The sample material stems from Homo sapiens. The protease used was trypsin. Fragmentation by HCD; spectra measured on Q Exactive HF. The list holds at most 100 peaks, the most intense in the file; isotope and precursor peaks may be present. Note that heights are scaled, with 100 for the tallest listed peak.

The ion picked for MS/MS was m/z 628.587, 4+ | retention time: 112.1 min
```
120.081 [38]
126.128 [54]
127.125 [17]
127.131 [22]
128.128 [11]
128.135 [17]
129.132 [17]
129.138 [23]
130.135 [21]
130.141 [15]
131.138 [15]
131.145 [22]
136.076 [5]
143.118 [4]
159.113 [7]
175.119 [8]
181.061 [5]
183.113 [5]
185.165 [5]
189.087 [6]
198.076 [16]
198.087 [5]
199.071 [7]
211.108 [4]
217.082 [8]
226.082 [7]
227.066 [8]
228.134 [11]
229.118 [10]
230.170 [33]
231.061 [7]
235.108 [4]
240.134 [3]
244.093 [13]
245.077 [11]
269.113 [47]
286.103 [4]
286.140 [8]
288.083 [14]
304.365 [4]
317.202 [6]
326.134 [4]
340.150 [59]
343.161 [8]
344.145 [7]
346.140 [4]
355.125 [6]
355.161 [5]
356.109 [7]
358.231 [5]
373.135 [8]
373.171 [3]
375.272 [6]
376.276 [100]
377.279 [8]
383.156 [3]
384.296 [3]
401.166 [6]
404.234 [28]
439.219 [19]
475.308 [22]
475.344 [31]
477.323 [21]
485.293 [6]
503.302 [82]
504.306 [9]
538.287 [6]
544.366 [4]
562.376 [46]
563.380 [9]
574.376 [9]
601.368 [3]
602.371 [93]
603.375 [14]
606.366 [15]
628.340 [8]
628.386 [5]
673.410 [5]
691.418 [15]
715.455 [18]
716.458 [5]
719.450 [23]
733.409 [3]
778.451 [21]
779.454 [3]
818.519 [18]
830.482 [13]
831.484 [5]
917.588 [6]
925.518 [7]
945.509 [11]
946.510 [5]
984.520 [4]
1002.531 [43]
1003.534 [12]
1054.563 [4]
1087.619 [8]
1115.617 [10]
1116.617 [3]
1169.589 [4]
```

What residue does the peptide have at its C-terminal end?
Lysine, written K.

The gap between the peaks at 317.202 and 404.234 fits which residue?
The residue matching the gap of 87.032 is serine (S), residue mass 87.032.

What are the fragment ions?
120.081 immonium F, 126.128 reporter, 127.125 reporter, 127.131 reporter, 128.128 reporter, 128.135 reporter, 129.132 reporter, 129.138 reporter, 130.135 reporter, 130.141 reporter, 131.138 reporter, 131.145 reporter, 189.087 internal SE-CO, 199.071 internal SE-H2O, 217.082 internal SE, 227.066 internal DE-H2O, 228.134 internal VQ, 229.118 internal LD, 230.170 cleaved tag, 231.061 internal DD, 235.108 internal FS, 244.093 internal QD, 245.077 internal DE, 286.140 internal DGL, 288.083 internal DDG, 317.202 b_1, 343.161 internal VQD, 344.145 internal LDD, 355.125 internal QDE-H2O, 373.135 internal QDE, 376.276 y_1, 377.279 y_1 isotope, 401.166 internal LDDG, 404.234 b_2, 475.308 a_3, 475.344 y_2, 485.293 b_3-H2O, 503.302 b_3, 504.306 b_3 isotope, 544.366 y_3-H2O, 562.376 y_3, 563.380 y_3 isotope, 574.376 a_4, 602.371 b_4, 603.375 b_4 isotope, 673.410 y_4-H2O, 691.418 y_4, 715.455 b_5, 716.458 b_5 isotope, 778.451 y_5, 779.454 y_5 isotope, 830.482 b_6, 831.484 b_6 isotope, 925.518 y_6, 945.509 b_7, 946.510 b_7 isotope, 984.520 b_8-H2O, 1002.531 b_8, 1003.534 b_8 isotope, 1054.563 y_7, 1087.619 a_9, 1115.617 b_9, 1116.617 b_9 isotope, 1169.589 y_8

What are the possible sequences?
  [+229.1629]-SSVVLDDGLVQDEFSESVK[+229.1629], 99%

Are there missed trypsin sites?
No missed sites.